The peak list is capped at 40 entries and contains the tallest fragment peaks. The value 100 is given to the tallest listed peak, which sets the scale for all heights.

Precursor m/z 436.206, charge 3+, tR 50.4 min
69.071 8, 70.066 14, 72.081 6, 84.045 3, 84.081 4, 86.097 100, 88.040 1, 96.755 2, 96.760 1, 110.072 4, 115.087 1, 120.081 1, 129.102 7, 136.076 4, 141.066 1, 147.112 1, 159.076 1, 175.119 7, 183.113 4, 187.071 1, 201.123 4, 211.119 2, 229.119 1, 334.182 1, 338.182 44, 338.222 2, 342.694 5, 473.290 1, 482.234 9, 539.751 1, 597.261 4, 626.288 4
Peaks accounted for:
y1+	175.119
y2+	338.182
y8++	482.234
y9++	539.751
y10++	597.261
b2+	229.119
a2+	201.123
internal DA-CO	159.076
internal DA	187.071
Imm-P	70.066
Imm-E-H2O	84.045
Imm-L/I	86.097
Imm-D	88.040
Imm-Y	136.076
Candidate: IDDARPGEDYR
Confidence: 98%
Modified residues: none; Formula: C54H83N17O21; Calculated mass: 1305.5949 Da; Explained intensity: 78%; Backbone bonds with an ion: 5 of 10; Order taken from the database: A4-D9

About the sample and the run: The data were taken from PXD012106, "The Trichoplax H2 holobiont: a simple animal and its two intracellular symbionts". Species: Trichoplax sp. H2. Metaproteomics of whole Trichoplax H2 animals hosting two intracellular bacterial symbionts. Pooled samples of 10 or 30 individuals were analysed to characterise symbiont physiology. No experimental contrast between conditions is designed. Recorded for this sample: material: whole animals. The protease here was trypsin. Spectra from Q Exactive, fragmentation method HCD.